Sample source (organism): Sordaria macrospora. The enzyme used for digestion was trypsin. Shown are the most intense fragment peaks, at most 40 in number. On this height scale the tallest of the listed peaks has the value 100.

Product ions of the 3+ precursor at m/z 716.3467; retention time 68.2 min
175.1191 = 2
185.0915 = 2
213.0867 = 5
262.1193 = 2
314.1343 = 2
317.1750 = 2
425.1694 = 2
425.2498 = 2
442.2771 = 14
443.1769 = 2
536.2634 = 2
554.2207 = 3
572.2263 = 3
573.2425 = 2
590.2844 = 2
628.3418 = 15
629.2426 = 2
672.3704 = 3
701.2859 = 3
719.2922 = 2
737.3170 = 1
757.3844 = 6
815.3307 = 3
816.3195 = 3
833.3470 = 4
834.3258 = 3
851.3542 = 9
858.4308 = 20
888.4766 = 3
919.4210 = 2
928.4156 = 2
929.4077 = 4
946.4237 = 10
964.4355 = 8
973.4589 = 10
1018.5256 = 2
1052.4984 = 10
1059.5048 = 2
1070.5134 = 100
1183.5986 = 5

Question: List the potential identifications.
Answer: ESSAGGTFNIIPDTEGEPLGR
Conf.: 0.99

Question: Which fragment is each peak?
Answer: y1 = 175.1191, int PD-28 = 185.0915, int PD = 213.0867, int FN = 262.1193, int PDT = 314.1343, y4-17 = 425.2498, y4 = 442.2771, int PDTE = 443.1769, b7-18 = 572.2263, y6 = 628.3418, int PDTEGE = 629.2426, b8 = 737.3170, y7 = 757.3844, b9-18 = 833.3470, b9-17 = 834.3258, b9 = 851.3542, y8 = 858.4308, b10-18 = 946.4237, b10 = 964.4355, y9 = 973.4589, y10-18 = 1052.4984, b11-18 = 1059.5048, y10 = 1070.5134, y11 = 1183.5986

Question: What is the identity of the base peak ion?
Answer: mz=1070.5134; ion=y10; description=the last 10 residues (PDTEGEPLGR), charge 1+

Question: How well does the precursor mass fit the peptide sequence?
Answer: Theoretical m/z 716.3466; mass error +0.2 ppm.

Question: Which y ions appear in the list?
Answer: y1, y4, y6, y7, y8, y9, y10 and y11.